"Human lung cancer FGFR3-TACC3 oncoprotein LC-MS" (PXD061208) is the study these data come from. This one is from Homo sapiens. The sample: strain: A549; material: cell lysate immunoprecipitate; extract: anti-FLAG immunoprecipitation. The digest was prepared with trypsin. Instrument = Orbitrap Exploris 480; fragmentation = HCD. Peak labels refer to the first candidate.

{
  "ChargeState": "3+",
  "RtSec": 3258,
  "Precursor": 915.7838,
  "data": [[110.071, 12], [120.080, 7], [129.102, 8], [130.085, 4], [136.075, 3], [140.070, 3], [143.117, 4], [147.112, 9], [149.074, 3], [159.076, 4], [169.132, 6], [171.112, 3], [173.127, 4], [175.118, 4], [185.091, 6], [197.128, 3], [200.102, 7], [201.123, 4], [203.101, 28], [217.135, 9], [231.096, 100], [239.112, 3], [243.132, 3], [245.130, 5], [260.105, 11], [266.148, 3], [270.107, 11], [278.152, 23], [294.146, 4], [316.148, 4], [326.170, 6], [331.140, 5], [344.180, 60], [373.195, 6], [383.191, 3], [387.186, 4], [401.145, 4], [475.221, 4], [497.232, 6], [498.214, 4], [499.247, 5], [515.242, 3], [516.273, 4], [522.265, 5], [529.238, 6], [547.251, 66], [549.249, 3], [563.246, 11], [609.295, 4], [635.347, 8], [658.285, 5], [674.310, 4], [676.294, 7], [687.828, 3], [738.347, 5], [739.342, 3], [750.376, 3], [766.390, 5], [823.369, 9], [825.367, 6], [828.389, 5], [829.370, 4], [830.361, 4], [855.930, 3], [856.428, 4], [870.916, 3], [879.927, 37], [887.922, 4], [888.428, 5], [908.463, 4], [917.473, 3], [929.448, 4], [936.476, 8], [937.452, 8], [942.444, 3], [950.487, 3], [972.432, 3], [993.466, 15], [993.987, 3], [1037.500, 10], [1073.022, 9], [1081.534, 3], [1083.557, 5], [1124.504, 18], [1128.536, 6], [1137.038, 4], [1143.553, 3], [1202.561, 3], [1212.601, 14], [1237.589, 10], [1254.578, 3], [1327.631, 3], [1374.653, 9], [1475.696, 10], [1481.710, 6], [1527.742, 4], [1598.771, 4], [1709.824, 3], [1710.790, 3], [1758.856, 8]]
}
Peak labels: b2 (231.096); y5 (547.251); b3 (344.180); a2 (203.101); y2 (278.152); y10 (1124.504); y9 (993.466); immonium H (110.071); int(PGD) (270.107); y13 (1475.696); y11 (1237.589); y1 (147.112); y12 (1374.653); int(LM-28) (217.135); y1-18 (129.102); immonium F (120.080); y6 (676.294); int(QA) (200.102); b3-18 (326.170); y5-18 (529.238); y9^2+ (497.232); y13^2+ (738.347); int(LM) (245.130); y6-18 (658.285); y16^2+ M+1 (888.428); int(SL-28) (173.127); int(PGDM) (401.145); int(SLD) (316.148); int(ASLD) (387.186); y16^2+ (887.922); int(SL) (201.123); y1-17 (130.085); int(AS) (159.076); int(GL-28) (143.117); int(TH) (239.112); int(GL) (171.112); y12^2+ (687.828); int(EL) (243.132)
Possible identities:
- TELLQASLDP[+15.9949]SVTHLMGLFEPGDMK (prob. 99%)
Modified residues: oxidation on P10; Molecular formula: C120H193N29O40S2; Mass error: -3.8 ppm; Bond coverage: 12 of 24; Protein: Alkaline phosphatase, germ cell type (ALPG, P10696); Residues: 270-294; Precursor neutral mass: 2744.330 Da